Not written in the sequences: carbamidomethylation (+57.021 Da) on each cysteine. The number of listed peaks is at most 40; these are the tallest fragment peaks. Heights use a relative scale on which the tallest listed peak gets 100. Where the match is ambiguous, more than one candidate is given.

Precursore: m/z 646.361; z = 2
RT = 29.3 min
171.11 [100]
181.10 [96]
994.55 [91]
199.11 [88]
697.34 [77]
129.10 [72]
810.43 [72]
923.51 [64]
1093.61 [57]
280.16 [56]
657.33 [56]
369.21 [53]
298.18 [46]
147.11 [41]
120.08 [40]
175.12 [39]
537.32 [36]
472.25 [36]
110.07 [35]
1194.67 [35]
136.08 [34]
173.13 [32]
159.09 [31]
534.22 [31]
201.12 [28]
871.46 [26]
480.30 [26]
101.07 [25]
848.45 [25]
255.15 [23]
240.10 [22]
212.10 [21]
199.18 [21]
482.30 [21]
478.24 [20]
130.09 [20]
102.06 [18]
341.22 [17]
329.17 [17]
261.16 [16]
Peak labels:
147.11	y_1
480.30	y_4
537.32	y_5
697.34	y_6
810.43	y_7
923.51	y_8
994.55	y_9
1093.61	y_10
1194.67	y_11
199.11	b_2
298.18	b_3
369.21	b_4
482.30	b_5
129.10	y_1-H2O
130.09	y_1-NH3
181.10	b_2-H2O
280.16	b_3-H2O
171.11	a_2
341.22	a_4
173.13	int. TV-CO
201.12	int. TV
110.07	Imm-H
Candidates:
  PTVALLCGPHVK (99%)
PTMs: only the fixed ones
Chemical formula: C58H98N16O15S
Calculated mass: 1290.7118 Da
Bonds covered: 9 of 11
Protein: Enhancer of mRNA-decapping protein 3 (EDC3, Q96F86)
Order not fixed by the main ion series: P9-V11

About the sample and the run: The sample under study is from Homo sapiens. Sample details: run type: fraction series; strain: MHCC97H; material: cells; health: hepatocellular carcinoma; method: Q Exactive, data-dependent LC-MS/MS. Precursor fragmentation: HCD.